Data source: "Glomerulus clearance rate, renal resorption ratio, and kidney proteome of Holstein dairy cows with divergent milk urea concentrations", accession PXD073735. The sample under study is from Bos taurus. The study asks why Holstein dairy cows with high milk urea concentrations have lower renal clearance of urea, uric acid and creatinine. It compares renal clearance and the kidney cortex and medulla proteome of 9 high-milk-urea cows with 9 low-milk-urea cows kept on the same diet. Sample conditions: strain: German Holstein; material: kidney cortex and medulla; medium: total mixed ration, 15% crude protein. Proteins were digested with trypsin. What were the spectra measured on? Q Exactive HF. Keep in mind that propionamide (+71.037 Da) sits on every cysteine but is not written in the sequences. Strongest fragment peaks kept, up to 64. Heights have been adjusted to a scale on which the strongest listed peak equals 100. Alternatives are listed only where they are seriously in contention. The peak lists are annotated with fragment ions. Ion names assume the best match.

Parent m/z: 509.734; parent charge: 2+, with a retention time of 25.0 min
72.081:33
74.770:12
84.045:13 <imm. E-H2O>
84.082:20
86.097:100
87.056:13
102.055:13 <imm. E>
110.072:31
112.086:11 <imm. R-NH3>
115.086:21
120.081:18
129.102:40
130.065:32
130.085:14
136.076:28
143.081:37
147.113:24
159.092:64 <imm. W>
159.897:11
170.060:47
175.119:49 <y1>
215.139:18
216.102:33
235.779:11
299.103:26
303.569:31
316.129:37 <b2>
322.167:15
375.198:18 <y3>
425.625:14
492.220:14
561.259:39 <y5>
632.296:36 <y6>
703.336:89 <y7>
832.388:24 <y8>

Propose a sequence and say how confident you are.
WEAAGEAER, very likely; WEAEGAAER, long shot
Another sequence also explains some of the peaks.